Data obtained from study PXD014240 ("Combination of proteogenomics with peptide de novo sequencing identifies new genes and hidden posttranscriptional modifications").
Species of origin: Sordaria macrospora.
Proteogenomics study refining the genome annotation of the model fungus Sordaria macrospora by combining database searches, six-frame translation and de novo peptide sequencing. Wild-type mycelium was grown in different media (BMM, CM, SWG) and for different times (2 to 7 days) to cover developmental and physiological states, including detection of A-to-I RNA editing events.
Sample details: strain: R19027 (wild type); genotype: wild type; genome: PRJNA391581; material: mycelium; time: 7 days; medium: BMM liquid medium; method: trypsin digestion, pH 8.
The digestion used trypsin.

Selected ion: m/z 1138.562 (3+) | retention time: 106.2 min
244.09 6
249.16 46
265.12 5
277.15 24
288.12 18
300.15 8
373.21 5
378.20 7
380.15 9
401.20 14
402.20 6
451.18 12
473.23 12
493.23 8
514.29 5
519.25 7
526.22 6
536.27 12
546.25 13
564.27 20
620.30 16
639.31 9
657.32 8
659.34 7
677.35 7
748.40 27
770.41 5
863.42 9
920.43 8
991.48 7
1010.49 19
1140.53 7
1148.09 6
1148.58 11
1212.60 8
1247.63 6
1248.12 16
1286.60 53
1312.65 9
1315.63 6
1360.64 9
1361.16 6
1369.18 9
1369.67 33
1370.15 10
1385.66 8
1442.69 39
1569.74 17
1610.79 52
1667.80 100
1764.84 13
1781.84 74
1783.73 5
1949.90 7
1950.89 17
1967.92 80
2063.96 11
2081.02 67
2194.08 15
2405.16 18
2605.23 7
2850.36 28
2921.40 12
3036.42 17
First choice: LYTDAINEAQTILWNGPAGVFEFDKFAN[Ammonia-loss]GTK (prob. 70%); else none of these (prob. 30%)
Explained peaks: 1667.80 [y16] | 1967.92 [y18] | 1781.84 [y17] | 2081.02 [y19] | 1286.60 [y11] | 1610.79 [y15] | 249.16 [a2] | 1442.69 [y13] | 2850.36 [y26] | 748.40 [y7] | 277.15 [b2] | 564.27 [b5] | 1010.49 [y9] | 288.12 [int TDA] | 2405.16 [y22-H2O] | 1950.89 [y18-NH3] | 3036.42 [y28] | 1248.12 [y23^2+ isotope] | 620.30 [y6] | 2194.08 [y20] | 401.20 [int TDAI] | 1764.84 [y17-NH3] | 546.25 [b5-H2O] | 473.23 [y5] | 2921.40 [y27] | 536.27 [a5] | 451.18 [int YTDA] | 2063.96 [y19-NH3] | 1369.18 [y25^2+] | 380.15 [int YTD] | 1360.64 [y25-NH3^2+] | 863.42 [y8] | 920.43 [b8] | 1385.66 [y12] | 493.23 [b4] | 300.15 [int DAI] | 2605.23 [y24-H2O] | 659.34 [b6-H2O] | 677.35 [b6] | 1949.90 [y18-H2O] | 378.20 [b3] | 991.48 [b9] | 402.20 [y4] | 244.09 [int NE] | 1148.09 [y21^2+] | 1315.63 [b12-H2O] | 1247.63 [y23^2+] | 265.12 [int YT]